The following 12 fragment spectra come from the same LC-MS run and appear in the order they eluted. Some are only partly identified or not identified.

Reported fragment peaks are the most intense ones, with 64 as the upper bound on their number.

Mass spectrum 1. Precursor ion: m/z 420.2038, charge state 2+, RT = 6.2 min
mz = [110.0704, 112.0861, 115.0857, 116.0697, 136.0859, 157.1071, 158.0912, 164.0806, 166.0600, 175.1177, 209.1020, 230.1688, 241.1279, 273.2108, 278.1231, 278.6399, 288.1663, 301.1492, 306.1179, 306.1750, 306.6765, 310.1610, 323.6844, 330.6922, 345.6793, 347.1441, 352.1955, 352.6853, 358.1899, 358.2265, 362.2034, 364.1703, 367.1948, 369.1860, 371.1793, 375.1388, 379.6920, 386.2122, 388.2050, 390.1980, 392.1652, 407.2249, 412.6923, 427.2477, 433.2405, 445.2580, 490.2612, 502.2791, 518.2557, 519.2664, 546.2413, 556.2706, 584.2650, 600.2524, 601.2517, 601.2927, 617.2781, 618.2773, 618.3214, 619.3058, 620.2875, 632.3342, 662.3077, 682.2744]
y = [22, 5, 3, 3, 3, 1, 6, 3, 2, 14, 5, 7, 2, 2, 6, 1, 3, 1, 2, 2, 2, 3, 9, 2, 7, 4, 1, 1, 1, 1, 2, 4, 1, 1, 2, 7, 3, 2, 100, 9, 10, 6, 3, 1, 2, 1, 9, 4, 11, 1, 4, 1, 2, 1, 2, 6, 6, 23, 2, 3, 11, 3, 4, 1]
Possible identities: no confident match
Observed mass: 838.393 Da

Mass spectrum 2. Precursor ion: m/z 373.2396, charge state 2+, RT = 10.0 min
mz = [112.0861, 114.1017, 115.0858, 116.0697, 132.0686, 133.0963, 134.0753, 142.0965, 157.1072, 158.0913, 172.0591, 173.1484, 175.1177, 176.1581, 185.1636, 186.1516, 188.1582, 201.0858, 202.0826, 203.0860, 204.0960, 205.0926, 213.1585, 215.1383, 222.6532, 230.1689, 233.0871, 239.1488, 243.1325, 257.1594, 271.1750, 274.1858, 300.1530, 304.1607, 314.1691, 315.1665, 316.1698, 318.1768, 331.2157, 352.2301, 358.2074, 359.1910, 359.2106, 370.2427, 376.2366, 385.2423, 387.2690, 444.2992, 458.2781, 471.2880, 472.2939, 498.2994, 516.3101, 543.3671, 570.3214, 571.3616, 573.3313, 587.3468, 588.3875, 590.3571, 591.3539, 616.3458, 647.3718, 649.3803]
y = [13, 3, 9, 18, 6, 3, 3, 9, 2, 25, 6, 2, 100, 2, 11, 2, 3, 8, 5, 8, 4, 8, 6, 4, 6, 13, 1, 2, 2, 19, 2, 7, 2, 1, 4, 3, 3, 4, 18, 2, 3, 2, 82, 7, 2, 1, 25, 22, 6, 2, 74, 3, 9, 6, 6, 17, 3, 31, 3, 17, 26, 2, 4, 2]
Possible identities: unknown
Observed mass: 744.465 Da

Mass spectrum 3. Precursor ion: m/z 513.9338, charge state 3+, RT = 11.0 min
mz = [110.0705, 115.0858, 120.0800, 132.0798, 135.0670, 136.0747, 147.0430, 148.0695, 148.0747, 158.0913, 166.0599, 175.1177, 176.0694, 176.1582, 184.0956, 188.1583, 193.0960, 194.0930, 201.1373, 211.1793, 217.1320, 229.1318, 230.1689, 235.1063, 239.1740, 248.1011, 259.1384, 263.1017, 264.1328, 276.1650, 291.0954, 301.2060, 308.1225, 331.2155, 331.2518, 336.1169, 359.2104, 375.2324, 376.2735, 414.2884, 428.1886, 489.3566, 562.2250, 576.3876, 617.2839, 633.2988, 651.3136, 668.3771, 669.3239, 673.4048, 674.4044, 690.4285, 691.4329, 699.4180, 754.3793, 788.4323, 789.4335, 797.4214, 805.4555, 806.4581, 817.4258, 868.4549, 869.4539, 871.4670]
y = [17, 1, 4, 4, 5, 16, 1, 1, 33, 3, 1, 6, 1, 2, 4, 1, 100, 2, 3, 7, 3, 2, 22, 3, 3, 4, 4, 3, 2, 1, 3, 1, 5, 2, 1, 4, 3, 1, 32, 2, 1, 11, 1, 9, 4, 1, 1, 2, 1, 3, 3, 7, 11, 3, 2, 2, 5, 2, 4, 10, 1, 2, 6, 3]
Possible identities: none found
Observed mass: 1538.780 Da

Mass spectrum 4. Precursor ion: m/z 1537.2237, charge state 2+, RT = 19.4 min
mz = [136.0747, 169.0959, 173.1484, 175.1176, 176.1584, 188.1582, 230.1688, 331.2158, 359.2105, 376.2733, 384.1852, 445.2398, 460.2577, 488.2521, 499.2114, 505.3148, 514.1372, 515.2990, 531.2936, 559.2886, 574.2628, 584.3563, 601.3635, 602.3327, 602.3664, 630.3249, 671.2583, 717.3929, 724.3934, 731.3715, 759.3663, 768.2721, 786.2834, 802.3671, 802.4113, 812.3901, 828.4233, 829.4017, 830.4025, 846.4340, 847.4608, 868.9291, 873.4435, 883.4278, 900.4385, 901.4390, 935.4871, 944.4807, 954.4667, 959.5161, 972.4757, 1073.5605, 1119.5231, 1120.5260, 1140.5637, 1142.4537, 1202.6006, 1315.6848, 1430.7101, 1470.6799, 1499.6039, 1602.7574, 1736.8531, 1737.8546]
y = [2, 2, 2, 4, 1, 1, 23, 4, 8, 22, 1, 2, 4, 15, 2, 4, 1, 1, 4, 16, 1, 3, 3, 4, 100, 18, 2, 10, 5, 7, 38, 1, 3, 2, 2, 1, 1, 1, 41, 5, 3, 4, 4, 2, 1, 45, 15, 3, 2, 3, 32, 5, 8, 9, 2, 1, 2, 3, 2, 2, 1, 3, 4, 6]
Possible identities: not identified
Observed mass: 3072.433 Da

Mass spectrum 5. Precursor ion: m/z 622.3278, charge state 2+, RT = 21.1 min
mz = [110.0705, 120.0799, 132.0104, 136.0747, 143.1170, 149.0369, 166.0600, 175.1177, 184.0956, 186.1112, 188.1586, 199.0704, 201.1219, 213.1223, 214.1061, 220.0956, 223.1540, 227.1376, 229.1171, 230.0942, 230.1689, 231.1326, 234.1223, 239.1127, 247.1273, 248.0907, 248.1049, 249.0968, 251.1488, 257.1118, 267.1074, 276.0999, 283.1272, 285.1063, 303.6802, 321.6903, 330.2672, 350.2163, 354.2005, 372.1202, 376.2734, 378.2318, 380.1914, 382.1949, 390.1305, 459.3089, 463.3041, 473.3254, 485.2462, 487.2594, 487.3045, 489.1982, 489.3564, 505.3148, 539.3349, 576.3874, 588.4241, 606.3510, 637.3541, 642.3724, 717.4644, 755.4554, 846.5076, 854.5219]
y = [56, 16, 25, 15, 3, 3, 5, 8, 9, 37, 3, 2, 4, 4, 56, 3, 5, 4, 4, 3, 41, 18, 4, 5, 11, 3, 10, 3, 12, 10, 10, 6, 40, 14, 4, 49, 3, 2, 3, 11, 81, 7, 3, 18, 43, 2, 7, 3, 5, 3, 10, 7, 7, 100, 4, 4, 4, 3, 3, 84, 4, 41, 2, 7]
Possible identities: not identified
Observed mass: 1242.641 Da

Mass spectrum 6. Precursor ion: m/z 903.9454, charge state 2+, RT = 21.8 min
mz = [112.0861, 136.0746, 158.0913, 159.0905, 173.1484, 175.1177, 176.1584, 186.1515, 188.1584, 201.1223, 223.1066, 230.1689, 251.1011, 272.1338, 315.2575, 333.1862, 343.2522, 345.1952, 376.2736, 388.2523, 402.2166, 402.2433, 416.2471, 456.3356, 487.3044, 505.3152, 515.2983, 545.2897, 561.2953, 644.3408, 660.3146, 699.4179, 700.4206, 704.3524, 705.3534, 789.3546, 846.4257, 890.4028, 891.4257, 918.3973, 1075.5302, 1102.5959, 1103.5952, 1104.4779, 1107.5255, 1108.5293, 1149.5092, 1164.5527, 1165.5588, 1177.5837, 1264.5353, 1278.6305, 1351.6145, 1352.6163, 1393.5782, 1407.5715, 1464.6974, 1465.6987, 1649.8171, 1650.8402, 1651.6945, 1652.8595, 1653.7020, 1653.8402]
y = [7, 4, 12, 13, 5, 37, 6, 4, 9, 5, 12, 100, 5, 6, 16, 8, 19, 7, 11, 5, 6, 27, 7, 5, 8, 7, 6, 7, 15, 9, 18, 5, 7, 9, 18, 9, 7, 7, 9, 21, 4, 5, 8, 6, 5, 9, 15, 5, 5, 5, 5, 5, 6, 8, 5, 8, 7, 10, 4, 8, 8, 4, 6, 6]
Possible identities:
1) [+229.1629]-DGIEPMWEDEK[+229.1629] 75%
2) something else 25%
Observed mass: 1805.876 Da
What each peak is:
- imm(W), 159.0905
- tag ion, 230.1689
- b1, 345.1952
- y1, 376.2736
- b2, 402.2166
- a3, 487.3044
- y2, 505.3152
- b3, 515.2983
- b4, 644.3408

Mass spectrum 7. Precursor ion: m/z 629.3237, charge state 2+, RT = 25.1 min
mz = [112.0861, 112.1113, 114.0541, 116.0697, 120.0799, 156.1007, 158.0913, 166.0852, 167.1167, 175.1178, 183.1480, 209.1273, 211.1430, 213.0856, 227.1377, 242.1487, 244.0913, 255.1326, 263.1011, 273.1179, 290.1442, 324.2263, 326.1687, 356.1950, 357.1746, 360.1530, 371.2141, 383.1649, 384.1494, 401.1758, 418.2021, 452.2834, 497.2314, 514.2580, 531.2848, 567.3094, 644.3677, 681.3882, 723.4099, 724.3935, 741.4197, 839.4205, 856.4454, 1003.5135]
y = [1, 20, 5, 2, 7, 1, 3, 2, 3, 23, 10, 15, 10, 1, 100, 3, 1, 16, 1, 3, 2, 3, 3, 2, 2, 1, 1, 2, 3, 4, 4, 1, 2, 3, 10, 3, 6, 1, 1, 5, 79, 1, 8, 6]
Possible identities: unassigned
Observed mass: 1256.633 Da

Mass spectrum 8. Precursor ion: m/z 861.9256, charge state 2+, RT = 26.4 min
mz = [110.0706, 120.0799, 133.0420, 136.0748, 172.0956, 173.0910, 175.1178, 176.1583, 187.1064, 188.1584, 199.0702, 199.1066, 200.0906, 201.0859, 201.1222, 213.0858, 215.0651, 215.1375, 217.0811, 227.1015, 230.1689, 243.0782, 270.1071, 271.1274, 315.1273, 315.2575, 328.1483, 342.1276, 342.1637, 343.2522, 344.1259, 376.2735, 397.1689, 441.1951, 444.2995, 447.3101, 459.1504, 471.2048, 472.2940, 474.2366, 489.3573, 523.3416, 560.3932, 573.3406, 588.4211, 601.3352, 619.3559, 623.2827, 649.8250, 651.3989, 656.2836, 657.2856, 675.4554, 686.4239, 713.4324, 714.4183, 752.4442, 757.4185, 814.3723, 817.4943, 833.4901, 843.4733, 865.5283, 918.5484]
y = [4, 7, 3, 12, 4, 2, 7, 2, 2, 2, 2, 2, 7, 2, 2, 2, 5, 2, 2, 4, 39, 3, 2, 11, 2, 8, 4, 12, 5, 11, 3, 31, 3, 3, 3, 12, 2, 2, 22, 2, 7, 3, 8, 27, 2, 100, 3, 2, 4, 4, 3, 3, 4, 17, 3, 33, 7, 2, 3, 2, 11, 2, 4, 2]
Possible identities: no peptide assigned
Observed mass: 1721.837 Da

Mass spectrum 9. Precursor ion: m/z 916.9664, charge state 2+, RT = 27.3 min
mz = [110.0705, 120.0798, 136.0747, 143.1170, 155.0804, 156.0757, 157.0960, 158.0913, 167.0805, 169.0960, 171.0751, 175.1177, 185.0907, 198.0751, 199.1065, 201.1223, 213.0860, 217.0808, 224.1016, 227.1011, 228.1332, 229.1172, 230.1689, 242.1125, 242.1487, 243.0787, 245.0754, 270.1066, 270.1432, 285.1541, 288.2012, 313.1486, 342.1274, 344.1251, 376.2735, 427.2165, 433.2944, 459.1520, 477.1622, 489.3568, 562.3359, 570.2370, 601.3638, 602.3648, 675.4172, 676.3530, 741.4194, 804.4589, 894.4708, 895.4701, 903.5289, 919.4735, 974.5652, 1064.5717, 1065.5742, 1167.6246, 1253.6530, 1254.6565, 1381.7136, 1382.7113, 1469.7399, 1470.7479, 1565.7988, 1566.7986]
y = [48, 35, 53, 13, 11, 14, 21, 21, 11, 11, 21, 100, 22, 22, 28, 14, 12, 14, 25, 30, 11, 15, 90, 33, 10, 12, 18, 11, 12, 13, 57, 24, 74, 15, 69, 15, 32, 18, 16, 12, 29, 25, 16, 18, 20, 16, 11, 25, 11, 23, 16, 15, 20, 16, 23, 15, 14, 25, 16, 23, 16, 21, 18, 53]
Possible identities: unidentified
Observed mass: 1831.918 Da

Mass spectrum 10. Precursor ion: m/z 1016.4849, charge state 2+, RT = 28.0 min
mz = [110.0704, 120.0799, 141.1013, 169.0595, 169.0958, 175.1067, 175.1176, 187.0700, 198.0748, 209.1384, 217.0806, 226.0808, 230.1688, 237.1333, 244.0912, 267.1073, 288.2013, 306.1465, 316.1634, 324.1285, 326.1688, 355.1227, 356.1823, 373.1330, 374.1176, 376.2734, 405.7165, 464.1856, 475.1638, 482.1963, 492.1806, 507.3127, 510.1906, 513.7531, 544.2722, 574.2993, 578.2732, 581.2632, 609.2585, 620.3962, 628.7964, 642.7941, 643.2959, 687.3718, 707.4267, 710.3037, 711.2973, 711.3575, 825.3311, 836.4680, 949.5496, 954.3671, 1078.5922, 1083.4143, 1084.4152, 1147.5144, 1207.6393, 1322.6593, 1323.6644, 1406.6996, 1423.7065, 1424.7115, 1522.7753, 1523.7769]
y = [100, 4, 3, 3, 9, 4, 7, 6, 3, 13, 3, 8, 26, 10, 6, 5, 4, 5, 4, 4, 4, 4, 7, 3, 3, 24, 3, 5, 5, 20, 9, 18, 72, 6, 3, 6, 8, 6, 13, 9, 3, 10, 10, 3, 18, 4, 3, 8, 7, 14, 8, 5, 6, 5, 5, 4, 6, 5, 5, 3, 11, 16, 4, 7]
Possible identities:
1) [+42.0106]-SVPAFIDISEEDQAAELR 30%
2) something else 70%
Observed mass: 2030.955 Da
What each peak is:
- imm(F), 120.0799
- y1, 175.1176
- y2, 288.2013
- b3, 326.1688
- b5, 544.2722
- y6, 687.3718
- y10, 1147.5144

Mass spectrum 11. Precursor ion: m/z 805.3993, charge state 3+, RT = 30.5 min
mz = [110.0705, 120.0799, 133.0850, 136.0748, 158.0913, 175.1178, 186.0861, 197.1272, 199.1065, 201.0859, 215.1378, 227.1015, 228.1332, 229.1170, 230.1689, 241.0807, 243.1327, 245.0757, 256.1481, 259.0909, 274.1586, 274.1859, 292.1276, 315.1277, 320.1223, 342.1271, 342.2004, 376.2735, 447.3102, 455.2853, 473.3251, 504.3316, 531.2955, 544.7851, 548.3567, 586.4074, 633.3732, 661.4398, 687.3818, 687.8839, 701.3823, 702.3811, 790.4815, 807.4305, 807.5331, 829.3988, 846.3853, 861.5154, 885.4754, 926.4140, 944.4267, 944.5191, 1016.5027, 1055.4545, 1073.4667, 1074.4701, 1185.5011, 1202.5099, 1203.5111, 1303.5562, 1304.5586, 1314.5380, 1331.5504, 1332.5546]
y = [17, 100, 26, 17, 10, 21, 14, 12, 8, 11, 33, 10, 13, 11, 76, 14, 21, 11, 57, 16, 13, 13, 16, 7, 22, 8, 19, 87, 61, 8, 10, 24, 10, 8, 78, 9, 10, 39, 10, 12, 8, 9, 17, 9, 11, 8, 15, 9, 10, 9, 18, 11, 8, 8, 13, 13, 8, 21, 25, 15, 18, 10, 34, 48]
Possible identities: unidentified
Observed mass: 2413.176 Da

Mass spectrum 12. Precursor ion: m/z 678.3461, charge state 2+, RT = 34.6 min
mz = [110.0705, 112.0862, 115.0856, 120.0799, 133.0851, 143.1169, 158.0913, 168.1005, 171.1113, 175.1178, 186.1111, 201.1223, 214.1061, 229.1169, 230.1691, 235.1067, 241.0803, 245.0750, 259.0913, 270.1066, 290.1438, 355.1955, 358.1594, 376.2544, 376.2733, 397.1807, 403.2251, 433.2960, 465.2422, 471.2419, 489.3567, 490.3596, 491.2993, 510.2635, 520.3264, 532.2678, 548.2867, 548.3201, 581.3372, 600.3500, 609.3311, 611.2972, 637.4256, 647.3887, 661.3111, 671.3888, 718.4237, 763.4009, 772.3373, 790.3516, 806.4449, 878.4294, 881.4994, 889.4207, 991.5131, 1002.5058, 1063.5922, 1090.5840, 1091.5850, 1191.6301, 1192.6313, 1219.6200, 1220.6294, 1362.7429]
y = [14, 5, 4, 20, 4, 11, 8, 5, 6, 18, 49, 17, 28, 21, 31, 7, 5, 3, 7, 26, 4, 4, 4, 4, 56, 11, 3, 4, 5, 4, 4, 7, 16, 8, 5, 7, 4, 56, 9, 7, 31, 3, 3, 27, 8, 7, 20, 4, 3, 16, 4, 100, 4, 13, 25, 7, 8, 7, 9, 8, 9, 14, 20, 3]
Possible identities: no confident match
Observed mass: 1354.678 Da

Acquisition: Proteolysis was carried out with trypsin. Fragmented by HCD.